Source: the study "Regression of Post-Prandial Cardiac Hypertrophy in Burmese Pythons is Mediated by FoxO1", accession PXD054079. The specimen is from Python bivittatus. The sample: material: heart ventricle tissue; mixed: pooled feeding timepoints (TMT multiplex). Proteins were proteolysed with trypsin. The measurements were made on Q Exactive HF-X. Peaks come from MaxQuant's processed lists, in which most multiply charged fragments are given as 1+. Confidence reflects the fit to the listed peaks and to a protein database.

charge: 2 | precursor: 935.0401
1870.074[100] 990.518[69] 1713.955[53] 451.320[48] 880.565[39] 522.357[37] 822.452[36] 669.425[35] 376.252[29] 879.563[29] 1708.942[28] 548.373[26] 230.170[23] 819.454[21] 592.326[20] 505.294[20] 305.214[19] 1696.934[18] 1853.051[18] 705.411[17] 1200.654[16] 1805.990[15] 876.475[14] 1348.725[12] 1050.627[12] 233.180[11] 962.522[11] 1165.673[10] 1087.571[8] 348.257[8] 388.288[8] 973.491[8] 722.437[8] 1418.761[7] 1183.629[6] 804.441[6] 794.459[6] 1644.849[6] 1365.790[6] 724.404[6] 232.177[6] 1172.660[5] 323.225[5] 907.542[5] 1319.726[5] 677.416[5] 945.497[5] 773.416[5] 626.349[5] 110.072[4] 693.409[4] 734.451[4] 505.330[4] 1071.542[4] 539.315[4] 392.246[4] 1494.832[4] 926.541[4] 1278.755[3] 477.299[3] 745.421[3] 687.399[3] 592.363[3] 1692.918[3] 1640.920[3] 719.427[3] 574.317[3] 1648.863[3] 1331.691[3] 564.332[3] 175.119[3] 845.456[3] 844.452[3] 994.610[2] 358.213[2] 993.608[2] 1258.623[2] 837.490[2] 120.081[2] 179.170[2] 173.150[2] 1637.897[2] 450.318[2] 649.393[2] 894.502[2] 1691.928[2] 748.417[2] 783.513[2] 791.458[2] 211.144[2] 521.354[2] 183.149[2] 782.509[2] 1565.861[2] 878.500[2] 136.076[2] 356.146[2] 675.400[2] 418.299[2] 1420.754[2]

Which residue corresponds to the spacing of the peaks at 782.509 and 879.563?
Observed 97.054, residue mass 97.053, matched to proline (P).

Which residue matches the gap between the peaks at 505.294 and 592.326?
The step is 87.032; serine (S) has residue mass 87.032 and matches it.

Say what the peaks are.
451.320	y(1) +K[TMTpro]
522.357	y(2) +A
669.425	y(3) +F
782.509	y(4) +L
879.563	y(5) +P
993.608	y(6) +N
1050.627	y(7) +G
376.252	b(1) +[TMTpro]-A
505.294	b(2) +E
592.326	b(3) +S
705.411	b(4) +L
819.454	b(5) +N
876.475	b(6) +G
990.518	b(7) +N
1087.571	b(8) +P
1200.654	b(9) +L
1418.761	b(11) +FA
505.330	y(2)-NH3
574.317	b(3)-H2O
687.399	b(4)-H2O
973.491	b(7)-NH3
1183.629	b(9)-NH3
348.257	a(1)
477.299	a(2)
564.332	a(3)
677.416	a(4)
791.458	a(5)
962.522	a(7)
1172.660	a(9)
183.149	internal-PL-CO
211.144	internal-PL
358.213	internal-PLF
120.081	Imm-F
305.214	cleaved tag
994.610	y(6) M+1

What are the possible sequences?
[TMTpro]-AESLNGNPLFAK[TMTpro]
Chance of being right: 99%
Other possibilities: -

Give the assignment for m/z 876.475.
m/z 876.475: b(6), the first 6 residues (AESLNG), charge 1+.